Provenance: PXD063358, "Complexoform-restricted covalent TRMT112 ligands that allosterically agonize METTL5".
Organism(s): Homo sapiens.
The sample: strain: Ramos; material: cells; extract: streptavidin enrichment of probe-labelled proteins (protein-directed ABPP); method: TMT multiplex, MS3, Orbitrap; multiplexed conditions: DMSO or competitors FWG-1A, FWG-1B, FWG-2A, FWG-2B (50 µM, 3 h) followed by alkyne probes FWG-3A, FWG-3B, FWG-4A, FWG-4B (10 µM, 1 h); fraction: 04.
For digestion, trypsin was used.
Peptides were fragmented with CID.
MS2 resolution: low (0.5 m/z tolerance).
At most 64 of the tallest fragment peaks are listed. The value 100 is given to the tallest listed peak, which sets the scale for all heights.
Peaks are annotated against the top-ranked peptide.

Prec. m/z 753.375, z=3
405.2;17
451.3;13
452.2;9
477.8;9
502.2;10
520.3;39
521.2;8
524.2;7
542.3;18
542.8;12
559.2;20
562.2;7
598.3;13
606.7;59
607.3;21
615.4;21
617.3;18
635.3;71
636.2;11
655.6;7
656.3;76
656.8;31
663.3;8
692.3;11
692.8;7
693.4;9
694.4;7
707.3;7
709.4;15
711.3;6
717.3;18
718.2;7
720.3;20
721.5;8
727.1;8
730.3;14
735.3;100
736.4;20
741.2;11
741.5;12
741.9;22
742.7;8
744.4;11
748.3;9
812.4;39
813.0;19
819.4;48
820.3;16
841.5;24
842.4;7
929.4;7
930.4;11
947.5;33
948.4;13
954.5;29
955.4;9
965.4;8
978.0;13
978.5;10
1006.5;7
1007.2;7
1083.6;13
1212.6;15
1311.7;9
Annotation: 405.2 y3 +TER; 520.3 y4 +D; 635.3 y5 +D; 748.3 y6 +L; 819.4 y7 +A; 947.5 y8 +Q; 524.2 y9^2 +V; 709.4 y12^2 +IEE; 615.4 b2 +[TMTpro]-FY; 841.5 b4 +PE; 954.5 b5 +I; 1083.6 b6 +E; 1212.6 b7 +E; 1311.7 b8 +V; 656.3 b8^2; 720.3 b9^2 +Q; 812.4 b11^2 +AL; 978.0 b14^2 +DDT; 502.2 y4-18; 617.3 y5-18; 730.3 y6-18; 929.4 y8-18; 930.4 y8-17; 711.3 b9-18^2; 521.2 y4+i; 636.2 y5+i; 820.3 y7+i; 842.4 b4+i; 948.4 y8+i; 955.4 b5+i
Likeliest peptide: [TMTpro]-FYPEIEEVQALDDTER, firm, 99%
Modifications: a TMTpro tag on the N-terminus
Formula: C94[13C]7H153N21[15N]2O35
Calculated mass: 2257.1075 Da
Bonds covered: 12 of 15
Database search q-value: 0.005
Protein's organism: Homo sapiens
Measured neutral mass: 2257.103 Da
Order not shown by the fragments: F1-Y2, P3-E4, E15-R16